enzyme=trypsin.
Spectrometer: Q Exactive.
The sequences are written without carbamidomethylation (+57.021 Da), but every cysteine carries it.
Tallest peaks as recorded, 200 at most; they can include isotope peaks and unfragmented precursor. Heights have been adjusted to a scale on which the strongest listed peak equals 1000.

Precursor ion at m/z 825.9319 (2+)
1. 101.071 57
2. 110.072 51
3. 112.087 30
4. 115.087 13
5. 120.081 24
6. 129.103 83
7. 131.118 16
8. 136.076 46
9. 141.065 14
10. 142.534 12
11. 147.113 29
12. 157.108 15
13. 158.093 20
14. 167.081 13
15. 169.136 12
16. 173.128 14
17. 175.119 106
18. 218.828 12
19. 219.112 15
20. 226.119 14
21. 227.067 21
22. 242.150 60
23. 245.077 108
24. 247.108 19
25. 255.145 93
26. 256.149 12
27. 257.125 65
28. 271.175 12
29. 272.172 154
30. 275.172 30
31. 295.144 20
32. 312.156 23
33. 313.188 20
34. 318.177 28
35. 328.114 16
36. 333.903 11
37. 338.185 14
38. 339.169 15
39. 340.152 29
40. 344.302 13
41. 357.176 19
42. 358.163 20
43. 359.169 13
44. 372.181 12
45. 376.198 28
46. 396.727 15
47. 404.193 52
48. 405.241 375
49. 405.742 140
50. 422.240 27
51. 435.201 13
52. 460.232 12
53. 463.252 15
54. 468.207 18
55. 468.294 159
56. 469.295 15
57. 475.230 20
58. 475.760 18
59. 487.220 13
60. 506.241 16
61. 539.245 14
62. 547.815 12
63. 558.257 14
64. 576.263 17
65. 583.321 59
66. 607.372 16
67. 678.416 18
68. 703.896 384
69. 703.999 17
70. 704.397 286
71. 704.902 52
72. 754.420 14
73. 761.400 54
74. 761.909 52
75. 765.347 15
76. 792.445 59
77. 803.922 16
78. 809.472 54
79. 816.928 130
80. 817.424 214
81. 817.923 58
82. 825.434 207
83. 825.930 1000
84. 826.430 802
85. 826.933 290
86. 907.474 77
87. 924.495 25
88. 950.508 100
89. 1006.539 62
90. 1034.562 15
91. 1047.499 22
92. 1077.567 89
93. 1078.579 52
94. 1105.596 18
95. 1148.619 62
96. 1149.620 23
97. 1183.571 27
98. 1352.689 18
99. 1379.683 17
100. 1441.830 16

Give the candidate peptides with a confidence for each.
EDLQAAVDNARPVPR, 0.99

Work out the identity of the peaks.
- Q immonium, 101.071
- R-NH3 immonium, 112.087
- y_1-H2O, 157.108
- y_1-NH3, 158.093
- y_1, 175.119
- b_2-H2O, 227.067
- LQ internal, 242.150
- b_2, 245.077
- y_2-NH3, 255.145
- y_2-NH3+i, 256.149
- y_2, 272.172
- LQA internal, 313.188
- b_3-H2O, 340.152
- DLQ internal, 357.176
- b_3, 358.163
- y_7-NH3^2, 396.727
- y_7^2, 405.241
- y_7^2+i, 405.742
- b_4-H2O, 468.207
- y_4, 468.294
- y_4+i, 469.295
- b_5-H2O, 539.245
- y_10^2, 547.815
- y_11^2, 583.321
- y_5-NH3, 607.372
- y_6-NH3, 678.416
- y_13^2, 703.896
- y_13^2+i, 704.397
- y_13^2+2i, 704.902
- y_14^2, 761.400
- y_7-NH3, 792.445
- y_7, 809.472
- precursor-H2O^2, 816.928
- precursor-NH3^2, 817.424
- precursor-NH3^2+i, 817.923
- precursor^2, 825.930
- precursor^2+i, 826.430
- precursor^2+2i, 826.933
- y_8-NH3, 907.474
- y_8, 924.495
- y_9-NH3, 1006.539
- y_10-NH3, 1077.567
- y_10-NH3+i, 1078.579
- y_11-NH3, 1148.619
- y_11-NH3+i, 1149.620
- b_11, 1183.571
- b_13, 1379.683

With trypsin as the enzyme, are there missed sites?
Count: 0.

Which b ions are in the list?
b2, b3, b11 and b13.